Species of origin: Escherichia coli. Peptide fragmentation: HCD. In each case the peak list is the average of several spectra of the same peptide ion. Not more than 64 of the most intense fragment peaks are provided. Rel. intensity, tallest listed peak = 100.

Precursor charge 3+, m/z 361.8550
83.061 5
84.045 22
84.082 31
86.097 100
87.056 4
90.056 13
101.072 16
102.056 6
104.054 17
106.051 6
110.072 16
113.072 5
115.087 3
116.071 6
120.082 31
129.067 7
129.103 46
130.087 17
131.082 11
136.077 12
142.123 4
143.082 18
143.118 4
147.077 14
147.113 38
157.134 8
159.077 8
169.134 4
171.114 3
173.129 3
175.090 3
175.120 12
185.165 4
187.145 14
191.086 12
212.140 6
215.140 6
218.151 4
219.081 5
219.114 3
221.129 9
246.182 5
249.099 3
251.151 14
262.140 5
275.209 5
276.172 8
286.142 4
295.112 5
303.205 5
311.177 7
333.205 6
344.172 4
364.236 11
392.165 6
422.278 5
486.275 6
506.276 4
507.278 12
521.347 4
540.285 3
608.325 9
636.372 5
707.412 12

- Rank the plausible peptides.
  ASSMADVFKK
Certainty: very strong, 99%

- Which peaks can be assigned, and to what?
  84.082: immonium K-NH3
104.054: immonium M
120.082: immonium F
129.103: y(1)-H2O
130.087: y(1)-NH3
131.082: a(2)
147.113: y(1)
159.077: b(2)
275.209: y(2)
286.142: ADV internal
422.278: y(3)
521.347: y(4)
636.372: y(5)
707.412: y(6)

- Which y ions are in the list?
  y1, y2, y3, y4, y5 and y6.

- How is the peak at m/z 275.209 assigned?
  Peak at m/z 275.209, assigned y(2): the last 2 residues (KK), charge 1+.